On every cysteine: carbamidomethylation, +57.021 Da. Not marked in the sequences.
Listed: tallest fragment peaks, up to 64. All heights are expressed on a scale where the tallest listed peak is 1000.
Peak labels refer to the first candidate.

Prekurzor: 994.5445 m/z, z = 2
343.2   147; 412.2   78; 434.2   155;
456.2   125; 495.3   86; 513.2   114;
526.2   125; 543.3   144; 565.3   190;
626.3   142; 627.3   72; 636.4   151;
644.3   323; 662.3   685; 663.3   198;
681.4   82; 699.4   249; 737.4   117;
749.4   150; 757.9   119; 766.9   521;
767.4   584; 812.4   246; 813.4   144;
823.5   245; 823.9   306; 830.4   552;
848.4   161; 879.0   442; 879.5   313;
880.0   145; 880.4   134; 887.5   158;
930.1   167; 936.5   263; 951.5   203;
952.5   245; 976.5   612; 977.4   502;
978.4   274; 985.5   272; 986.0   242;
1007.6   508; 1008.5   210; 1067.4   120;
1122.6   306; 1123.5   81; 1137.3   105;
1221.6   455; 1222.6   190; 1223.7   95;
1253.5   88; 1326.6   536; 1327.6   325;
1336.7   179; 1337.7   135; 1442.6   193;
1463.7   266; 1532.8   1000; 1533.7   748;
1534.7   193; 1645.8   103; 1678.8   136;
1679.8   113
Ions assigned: 343.2 -> b3 | 456.2 -> b4 | 495.3 -> y9-H2O^2+ | 636.4 -> y5 | 737.4 -> y6 | 749.4 -> b7-H2O | 757.9 -> y14-H2O^2+ | 766.9 -> y14^2+ | 767.4 -> b7 | 823.9 -> y15^2+ | 848.4 -> y7-NH3 or b8-H2O | 887.5 -> y16^2+ | 936.5 -> y8 | 985.5 -> precursor-H2O^2+ | 1007.6 -> y9 | 1008.5 -> y9 M+1 | 1122.6 -> y10 | 1123.5 -> y10 M+1 | 1221.6 -> y11 | 1222.6 -> y11 M+1 | 1336.7 -> y12 | 1337.7 -> y12 M+1 | 1532.8 -> y14 | 1533.7 -> y14 M+1 | 1645.8 -> y15 | 1678.8 -> b16 | 1679.8 -> b16 M+1
Best hit: TIQLPVDVDAAQTRAVYK
Match probability: 0.99
Runners-up: none found
Mods: none; Formula: C88H146N24O28; Calculated mass: 1987.0738 Da; Bond coverage: 11 of 17; Observed mass: 1987.074 Da

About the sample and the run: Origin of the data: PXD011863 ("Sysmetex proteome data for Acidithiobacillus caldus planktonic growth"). The origin of the sample is Acidithiobacillus caldus. Conditions of this sample: material: planktonic cells. The digest was prepared with trypsin. Measured on LTQ Orbitrap Elite. Fragment m/z values are accurate only to about 0.5.